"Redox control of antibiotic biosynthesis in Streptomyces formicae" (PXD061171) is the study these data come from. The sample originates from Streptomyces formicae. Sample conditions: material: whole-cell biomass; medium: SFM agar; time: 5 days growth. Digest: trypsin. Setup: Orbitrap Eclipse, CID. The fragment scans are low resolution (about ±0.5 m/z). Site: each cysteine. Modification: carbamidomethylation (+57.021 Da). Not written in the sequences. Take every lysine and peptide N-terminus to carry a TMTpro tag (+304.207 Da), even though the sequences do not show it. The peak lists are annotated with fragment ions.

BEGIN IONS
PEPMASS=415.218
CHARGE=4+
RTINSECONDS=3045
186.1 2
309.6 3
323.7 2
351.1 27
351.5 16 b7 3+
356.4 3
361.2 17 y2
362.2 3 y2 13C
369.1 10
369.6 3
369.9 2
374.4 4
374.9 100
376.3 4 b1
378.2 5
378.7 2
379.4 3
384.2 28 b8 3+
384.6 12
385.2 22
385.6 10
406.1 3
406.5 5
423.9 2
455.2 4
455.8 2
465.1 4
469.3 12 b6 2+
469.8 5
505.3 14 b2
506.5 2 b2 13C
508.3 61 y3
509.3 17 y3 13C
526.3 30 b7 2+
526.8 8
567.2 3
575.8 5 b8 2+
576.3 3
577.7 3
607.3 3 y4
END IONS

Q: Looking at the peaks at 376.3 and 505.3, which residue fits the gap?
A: The interval measures 129.0 and matches glutamate (E), residue mass 129.0.

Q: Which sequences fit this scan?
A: AESHAHNVFWR
Assignment confidence: firm

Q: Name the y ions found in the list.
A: y2, y3 and y4.